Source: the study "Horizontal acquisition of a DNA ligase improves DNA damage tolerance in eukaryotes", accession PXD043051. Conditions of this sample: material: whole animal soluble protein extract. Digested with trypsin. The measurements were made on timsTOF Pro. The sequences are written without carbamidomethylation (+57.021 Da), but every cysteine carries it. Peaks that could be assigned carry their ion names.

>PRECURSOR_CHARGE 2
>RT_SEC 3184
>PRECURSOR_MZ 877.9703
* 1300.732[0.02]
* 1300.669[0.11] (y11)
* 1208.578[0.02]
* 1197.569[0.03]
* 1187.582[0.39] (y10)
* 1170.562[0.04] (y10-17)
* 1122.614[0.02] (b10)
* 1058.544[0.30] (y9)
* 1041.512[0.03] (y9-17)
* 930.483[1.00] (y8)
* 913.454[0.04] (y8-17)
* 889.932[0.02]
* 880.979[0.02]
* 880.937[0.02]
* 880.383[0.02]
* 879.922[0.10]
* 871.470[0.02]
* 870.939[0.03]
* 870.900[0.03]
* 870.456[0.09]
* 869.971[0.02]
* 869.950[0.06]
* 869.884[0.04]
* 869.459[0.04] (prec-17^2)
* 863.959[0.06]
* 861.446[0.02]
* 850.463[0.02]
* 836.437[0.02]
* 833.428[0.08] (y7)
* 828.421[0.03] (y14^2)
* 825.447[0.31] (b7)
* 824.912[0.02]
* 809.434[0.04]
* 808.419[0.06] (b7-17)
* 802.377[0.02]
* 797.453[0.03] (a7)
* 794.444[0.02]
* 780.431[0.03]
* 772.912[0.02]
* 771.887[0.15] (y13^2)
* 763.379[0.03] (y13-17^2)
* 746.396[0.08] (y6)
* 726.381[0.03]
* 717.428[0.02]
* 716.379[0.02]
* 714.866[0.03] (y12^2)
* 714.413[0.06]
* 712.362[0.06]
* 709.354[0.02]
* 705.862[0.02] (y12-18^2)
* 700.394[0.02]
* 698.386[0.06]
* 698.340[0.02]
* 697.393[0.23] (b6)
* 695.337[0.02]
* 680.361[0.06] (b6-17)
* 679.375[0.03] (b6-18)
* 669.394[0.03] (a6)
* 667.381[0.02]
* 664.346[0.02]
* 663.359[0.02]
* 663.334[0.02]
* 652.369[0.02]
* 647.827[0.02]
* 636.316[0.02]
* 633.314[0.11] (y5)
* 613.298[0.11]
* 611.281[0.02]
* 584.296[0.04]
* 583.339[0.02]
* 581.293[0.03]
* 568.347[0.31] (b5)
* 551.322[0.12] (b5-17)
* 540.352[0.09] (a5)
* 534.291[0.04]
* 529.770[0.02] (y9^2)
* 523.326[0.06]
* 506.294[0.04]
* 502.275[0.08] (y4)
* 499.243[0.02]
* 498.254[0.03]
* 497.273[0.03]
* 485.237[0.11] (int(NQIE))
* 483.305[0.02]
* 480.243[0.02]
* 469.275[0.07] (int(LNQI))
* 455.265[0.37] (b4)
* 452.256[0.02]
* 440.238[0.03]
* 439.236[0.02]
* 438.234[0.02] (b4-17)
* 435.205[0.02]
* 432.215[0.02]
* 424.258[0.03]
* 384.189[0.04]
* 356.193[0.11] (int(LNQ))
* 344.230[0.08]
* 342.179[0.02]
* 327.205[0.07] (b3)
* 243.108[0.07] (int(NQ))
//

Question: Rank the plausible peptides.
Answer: VLNQIEQPSLMNNVR, confident, 99%

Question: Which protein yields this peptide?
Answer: Tetratricopeptide repeat protein 30 (BJG266_LOCUS33097, A0A815F9Q7, Adineta steineri), residues 97 to 111; the same sequence is also encoded elsewhere (other genes: 7).

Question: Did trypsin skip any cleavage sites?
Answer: The peptide contains none.

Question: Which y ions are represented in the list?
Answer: y4, y5, y6, y7, y8, y9, y10, y11, y12, y13 and y14.